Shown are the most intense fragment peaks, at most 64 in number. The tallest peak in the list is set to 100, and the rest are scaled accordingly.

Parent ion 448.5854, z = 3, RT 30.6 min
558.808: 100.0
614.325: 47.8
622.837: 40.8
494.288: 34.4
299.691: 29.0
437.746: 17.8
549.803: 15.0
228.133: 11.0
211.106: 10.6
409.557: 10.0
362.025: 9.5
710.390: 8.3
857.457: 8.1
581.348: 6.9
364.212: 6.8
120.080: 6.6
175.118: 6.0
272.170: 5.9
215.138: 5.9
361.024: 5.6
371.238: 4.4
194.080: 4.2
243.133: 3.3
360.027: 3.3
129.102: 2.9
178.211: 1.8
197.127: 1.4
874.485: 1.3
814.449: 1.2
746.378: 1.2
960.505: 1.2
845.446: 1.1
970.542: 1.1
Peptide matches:
1. VQELFEARVPR, very strong
Calculated monoisotopic mass: 1342.7357 Da
Cleavages seen: 9 of 10
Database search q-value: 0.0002
Protein: DNA-directed RNA polymerase subunit beta' (rpoC, A0QS66)
Position in protein: 1032-1042
Taxon: Mycolicibacterium smegmatis
Order not shown by the fragments: A7-R8
Marked peaks:
558.808: 100.0 y9++
614.325: 47.8 y10-NH3++
622.837: 40.8 y10++
494.288: 34.4 y8++
299.691: 29.0 y5++
437.746: 17.8 y7++
549.803: 15.0 y9-H2O++
228.133: 11.0 b2
211.106: 10.6 b2-NH3
409.557: 10.0 ?
362.025: 9.5 ?
710.390: 8.3 y6-NH3
857.457: 8.1 y7-NH3
581.348: 6.9 y5-NH3
364.212: 6.8 y6++
120.080: 6.6 imm. F
175.118: 6.0 y1
272.170: 5.9 y2
215.138: 5.9 internal-EL-CO
361.024: 5.6 ?
371.238: 4.4 y3
194.080: 4.2 ?
243.133: 3.3 internal-EL
360.027: 3.3 ?
129.102: 2.9 ?
178.211: 1.8 ?
197.127: 1.4 internal-VP
874.485: 1.3 y7
814.449: 1.2 ?
746.378: 1.2 ?
960.505: 1.2 ?
845.446: 1.1 ?
970.542: 1.1 y8-NH3

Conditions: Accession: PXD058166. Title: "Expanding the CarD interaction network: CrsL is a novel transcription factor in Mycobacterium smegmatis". Organism(s): Mycolicibacterium smegmatis. FLAG pull-downs were used to find interaction partners of the essential transcription factor CarD and of ApeB in Mycobacterium smegmatis. Eluates from CarD-FLAG, ApeB-FLAG and untagged wild-type strains were analysed at exponential and stationary growth phase, one run each. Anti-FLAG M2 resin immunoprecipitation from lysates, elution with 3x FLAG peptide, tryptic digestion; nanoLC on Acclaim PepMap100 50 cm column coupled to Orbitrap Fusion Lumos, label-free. The proteins had been digested by trypsin. Instrument and fragmentation method: Orbitrap Fusion Lumos, HCD.